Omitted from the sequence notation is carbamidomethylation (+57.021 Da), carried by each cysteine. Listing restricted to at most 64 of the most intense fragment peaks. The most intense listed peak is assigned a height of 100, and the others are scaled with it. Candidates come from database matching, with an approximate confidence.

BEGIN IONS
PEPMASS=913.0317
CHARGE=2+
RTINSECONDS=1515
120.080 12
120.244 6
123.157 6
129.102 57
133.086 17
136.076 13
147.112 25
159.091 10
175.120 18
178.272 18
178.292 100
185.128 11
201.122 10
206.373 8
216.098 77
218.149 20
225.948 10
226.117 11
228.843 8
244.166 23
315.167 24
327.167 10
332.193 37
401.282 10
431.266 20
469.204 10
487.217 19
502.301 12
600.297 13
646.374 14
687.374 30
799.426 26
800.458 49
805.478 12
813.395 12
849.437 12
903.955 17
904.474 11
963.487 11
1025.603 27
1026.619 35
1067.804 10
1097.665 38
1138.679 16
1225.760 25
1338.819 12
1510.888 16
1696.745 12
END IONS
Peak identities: 147.11: y1, 218.15: y2, 332.19: y3, 431.27: y4, 502.30: y5, 687.37: y7, 800.46: y8, 1026.62: y10, 1097.67: y11, 1225.76: y12, 1510.89: y15, 805.48: y16^2+, 216.10: b2, 315.17: b3, 487.22: b5, 600.30: b6, 799.43: b8, 1025.60: b10, 1138.68: b11, 129.10: y1-18, 201.12: y2-17, 469.20: b5-18, 185.13: internal AL
Shortlist:
1. SQVGDLKALILGQAVNAK	very strong, 99%
Mods: none | Error: +1.1 ppm | Share of listed intensity explained: 61% | Backbone bonds with an ion: 13 of 17 | Protein match: Tudor domain-containing protein 6 (Tdrd6, P61407) | Location: 390-407 | Neutral mass: 1824.049 Da

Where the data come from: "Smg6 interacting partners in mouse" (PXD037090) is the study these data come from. The analysed material came from Mus musculus. The study asks how the NMD endonuclease SMG6 acts in male germ cells and whether it links to the chromatoid body and the piRNA pathway. Testis lysates from adult mice were immunoprecipitated with anti-SMG6, anti-SMG7 or rabbit IgG control, and the bound proteins were identified by mass spectrometry. Conditions of this sample: material: chromatoid body from testis; genotype: Smg6 germ-cell conditional knockout (Ngn3-Cre); extract: DDX4 immunoprecipitation (chromatoid body isolation). Proteolysis: trypsin. Which instrument and fragmentation? LTQ Orbitrap Elite and HCD.